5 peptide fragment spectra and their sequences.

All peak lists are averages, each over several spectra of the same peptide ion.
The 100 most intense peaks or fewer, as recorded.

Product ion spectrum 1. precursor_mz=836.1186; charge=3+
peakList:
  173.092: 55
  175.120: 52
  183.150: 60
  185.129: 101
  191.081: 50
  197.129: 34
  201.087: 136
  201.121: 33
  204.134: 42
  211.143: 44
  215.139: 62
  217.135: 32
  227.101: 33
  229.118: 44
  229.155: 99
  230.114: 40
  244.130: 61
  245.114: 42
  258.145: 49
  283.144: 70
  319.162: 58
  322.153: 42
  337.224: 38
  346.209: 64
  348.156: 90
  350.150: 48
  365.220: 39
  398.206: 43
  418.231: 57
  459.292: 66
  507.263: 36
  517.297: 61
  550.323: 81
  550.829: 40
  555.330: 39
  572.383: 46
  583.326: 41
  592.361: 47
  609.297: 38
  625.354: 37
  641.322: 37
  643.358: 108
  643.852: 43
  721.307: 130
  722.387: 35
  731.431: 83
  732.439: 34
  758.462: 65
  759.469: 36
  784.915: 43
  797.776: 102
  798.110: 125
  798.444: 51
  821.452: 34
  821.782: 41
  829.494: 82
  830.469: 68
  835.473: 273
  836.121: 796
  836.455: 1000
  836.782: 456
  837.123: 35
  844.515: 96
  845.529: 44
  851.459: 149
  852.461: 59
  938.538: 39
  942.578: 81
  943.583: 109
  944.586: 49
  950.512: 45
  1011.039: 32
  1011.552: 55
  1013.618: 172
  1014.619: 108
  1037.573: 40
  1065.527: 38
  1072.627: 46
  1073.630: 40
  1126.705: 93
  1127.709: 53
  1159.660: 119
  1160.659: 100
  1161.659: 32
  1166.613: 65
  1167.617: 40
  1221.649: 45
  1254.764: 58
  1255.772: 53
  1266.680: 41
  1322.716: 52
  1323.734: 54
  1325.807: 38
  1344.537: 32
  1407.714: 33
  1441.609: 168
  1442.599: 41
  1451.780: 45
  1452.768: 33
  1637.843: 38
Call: DRLTPLLEAPDADELLNWLRR
Confidence in the match: 90%
Runners-up: nothing close
Mods: none
Elemental formula: C111H180N32O34
Residues the ladder does not order: R2-T4, L6-E8, A9-D11, A12-D13, E14-R20
Fragment annotation: 175.120 y1; 550.323 y8^2+; 550.829 y8^2+ 13C; 555.330 a5; 583.326 b5; 643.358 y10^2+; 643.852 y10^2+ 13C; 784.915 y13^2+; 797.776 y20^3+; 798.110 y20^3+ 13C; 798.444 y20^3+ 13C2; 830.469 precursor-NH3^3+; 836.121 precursor^3+; 836.455 precursor^3+ 13C; 836.782 precursor^3+ 13C2; 837.123 precursor^3+ 13C3; 938.538 b8; 1011.039 y17^2+; 1011.552 y17^2+ 13C; 1166.613 b20^2+; 1221.649 b11; 1407.714 b13

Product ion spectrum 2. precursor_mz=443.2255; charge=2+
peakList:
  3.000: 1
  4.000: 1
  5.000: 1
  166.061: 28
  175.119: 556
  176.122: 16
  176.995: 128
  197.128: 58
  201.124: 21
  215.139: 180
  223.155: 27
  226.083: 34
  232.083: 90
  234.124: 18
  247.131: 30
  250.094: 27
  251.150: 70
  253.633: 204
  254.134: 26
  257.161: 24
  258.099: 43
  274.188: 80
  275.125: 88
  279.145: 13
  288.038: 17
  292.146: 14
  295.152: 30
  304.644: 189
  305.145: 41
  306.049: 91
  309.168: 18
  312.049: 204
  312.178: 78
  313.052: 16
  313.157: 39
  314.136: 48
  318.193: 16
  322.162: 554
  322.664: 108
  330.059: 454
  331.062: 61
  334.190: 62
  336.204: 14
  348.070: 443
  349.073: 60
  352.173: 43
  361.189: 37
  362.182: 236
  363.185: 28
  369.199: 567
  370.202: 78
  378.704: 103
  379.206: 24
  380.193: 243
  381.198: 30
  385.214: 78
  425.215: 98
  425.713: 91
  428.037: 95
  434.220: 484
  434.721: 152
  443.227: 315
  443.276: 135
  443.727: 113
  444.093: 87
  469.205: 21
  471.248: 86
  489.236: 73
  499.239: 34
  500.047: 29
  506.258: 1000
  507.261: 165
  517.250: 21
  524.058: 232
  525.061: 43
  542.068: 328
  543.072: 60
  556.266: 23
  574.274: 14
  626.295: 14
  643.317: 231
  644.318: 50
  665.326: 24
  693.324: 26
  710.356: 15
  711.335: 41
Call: ELHHGHR
Confidence in the match: 99%
Runners-up: nothing close
Mods: none
Elemental formula: C37H56N16O10
Residues the ladder does not order: none
Fragment annotation: 175.119 y1; 176.122 y1 13C; 215.139 a2; 223.155 LH-CO internal; 247.131 HH-CO internal; 251.150 LH internal; 253.633 y4^2+; 254.134 y4^2+ 13C; 275.125 HH internal; 295.152 y2-NH3; 312.178 y2; 322.162 y5^2+; 322.664 y5^2+ 13C; 352.173 y3-NH3; 362.182 b3-H2O; 363.185 b3-H2O 13C; 369.199 y3; 370.202 y3 13C; 378.704 y6^2+; 379.206 y6^2+ 13C; 380.193 b3; 381.198 b3 13C; 434.220 precursor-H2O^2+; 434.721 precursor-H2O^2+ 13C; 443.227 precursor^2+; 443.727 precursor^2+ 13C; 469.205 HHGH internal; 489.236 y4-NH3; 499.239 b4-H2O; 506.258 y4; 507.261 y4 13C; 517.250 b4; 556.266 b5-H2O; 574.274 b5; 626.295 y5-NH3; 643.317 y5; 644.318 y5 13C; 693.324 b6-H2O; 711.335 b6

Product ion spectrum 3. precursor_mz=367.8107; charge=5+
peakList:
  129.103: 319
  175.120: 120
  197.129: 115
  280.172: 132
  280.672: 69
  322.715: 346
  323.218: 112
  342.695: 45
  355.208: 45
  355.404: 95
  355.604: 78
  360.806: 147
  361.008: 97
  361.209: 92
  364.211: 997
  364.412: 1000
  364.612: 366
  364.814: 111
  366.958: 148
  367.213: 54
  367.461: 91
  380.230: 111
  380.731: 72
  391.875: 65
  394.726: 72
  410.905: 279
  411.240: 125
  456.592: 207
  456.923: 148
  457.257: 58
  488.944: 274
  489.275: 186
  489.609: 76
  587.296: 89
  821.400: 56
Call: ELKPHDRTVDVTIRR
Confidence in the match: 90%
Runners-up: nothing close
Mods: none
Elemental formula: C78H135N27O24
Residues the ladder does not order: E1-K3, D6-V9, V11-R14
Fragment annotation: 175.120 y1; 322.715 y5^2+; 323.218 y5^2+ 13C; 364.211 precursor-H2O^5+; 364.412 precursor-NH3^5+; 364.612 precursor-NH3^5+ 13C; 364.814 precursor-NH3^5+ 13C2; 380.230 y6^2+; 380.731 y6^2+ 13C; 410.905 y10^3+; 411.240 y10^3+ 13C; 456.592 y11^3+; 456.923 y11^3+ 13C; 457.257 y11^3+ 13C2; 488.944 y12^3+; 489.275 y12^3+ 13C; 489.609 y12^3+ 13C2

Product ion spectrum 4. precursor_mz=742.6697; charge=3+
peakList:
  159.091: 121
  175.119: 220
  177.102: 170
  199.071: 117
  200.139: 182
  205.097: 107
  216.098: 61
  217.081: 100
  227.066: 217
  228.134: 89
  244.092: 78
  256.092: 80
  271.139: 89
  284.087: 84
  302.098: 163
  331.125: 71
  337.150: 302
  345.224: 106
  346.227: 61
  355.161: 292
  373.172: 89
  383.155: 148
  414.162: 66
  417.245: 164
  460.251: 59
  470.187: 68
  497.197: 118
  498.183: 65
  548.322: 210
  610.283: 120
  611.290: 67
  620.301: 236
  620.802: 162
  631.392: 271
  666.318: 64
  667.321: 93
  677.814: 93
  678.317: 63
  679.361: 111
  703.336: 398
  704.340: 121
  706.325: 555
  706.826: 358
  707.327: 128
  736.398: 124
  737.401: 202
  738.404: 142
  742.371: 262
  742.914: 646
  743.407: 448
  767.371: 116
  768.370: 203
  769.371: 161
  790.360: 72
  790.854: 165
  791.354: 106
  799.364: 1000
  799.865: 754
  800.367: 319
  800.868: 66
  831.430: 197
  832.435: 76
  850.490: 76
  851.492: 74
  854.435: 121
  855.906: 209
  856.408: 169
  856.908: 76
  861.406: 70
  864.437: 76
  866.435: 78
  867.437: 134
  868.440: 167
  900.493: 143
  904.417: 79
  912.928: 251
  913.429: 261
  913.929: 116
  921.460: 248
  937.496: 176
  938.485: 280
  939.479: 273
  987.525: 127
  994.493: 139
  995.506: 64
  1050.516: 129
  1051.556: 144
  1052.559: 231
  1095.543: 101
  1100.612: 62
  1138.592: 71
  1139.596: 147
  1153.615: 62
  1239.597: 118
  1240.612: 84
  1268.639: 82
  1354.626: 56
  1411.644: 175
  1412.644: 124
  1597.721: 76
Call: EDGVN[+0.9840]IWGDGSTYKGNDIER
Confidence in the match: 99%
Runners-up: nothing close
Mods: deamidation on N5
Elemental formula: C94H140N26O37
Residues the ladder does not order: E1-G3, V4-N5, G10-S11, G15-D17, I18-E19
Fragment annotation: 159.091 imm W; 175.119 y1; 217.081 a2; 227.066 b2-H2O; 284.087 b3-H2O; 302.098 b3; 383.155 b4-H2O; 417.245 y3; 498.183 b5-H2O; 620.301 y11^2+; 620.802 y11^2+ 13C; 677.814 y12^2+; 678.317 y12^2+ 13C; 703.336 y6; 704.340 y6 13C; 706.325 y13^2+; 706.826 y13^2+ 13C; 707.327 y13^2+ 13C2; 790.360 y14-H2O^2+; 799.364 y14^2+; 799.865 y14^2+ 13C; 800.367 y14^2+ 13C2; 800.868 y14^2+ 13C3; 831.430 y7; 832.435 y7 13C; 855.906 y15^2+; 856.408 y15^2+ 13C; 856.908 y15^2+ 13C2; 904.417 y16-H2O^2+; 994.493 y8; 995.506 y8 13C; 1095.543 y9; 1239.597 y11; 1240.612 y11 13C; 1354.626 y12; 1411.644 y13; 1412.644 y13 13C; 1597.721 y14

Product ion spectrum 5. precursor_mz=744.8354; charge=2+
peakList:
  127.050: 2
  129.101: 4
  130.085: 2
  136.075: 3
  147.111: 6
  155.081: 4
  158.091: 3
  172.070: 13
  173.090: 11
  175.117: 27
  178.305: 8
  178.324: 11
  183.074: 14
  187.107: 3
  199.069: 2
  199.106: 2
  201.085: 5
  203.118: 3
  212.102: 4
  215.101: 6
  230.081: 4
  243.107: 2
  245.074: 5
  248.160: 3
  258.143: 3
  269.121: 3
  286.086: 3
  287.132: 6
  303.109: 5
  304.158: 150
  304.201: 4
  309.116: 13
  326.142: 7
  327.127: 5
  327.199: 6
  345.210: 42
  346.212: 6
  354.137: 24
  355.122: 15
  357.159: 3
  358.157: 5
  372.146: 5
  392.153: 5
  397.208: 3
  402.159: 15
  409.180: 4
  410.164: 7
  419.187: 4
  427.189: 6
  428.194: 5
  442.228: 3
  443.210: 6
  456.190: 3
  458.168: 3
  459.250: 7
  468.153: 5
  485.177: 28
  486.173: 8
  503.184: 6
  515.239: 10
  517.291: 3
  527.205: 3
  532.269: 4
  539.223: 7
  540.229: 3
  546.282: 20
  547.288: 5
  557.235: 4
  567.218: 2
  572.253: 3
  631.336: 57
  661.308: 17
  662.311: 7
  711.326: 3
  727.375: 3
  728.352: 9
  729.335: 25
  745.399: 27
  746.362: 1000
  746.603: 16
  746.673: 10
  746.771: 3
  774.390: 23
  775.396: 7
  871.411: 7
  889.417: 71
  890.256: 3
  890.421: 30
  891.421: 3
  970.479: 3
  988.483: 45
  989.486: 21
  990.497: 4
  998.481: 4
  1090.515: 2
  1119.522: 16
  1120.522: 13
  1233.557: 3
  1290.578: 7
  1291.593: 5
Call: E[-18.0106]AGNM[+15.9949]VDLDSNPTK
Confidence in the match: 99%
Runners-up: nothing close
Mods: cyclisation to pyroglutamate on E1 and oxidation on M5
Elemental formula: C60H97N17O25S
Residues the ladder does not order: E1-A2, G3-N4
Fragment annotation: 129.101 y1-H2O; 130.085 y1-NH3; 147.111 y1; 155.081 a2; 183.074 b2; 212.102 a3; 243.107 AGN internal; 248.160 y2; 326.142 a4; 327.199 y3-H2O; 345.210 y3; 346.212 y3 13C; 354.137 b4; 442.228 y4-NH3; 443.210 VDLD internal; 459.250 y4; 546.282 y5; 547.288 y5 13C; 661.308 y6; 662.311 y6 13C; 774.390 y7; 775.396 y7 13C; 871.411 y8-H2O; 889.417 y8; 890.421 y8 13C; 891.421 y8 13C2; 970.479 y9-H2O; 988.483 y9; 989.486 y9 13C; 990.497 y9 13C2

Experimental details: Organism of origin: Escherichia coli. Peptides were fragmented with HCD.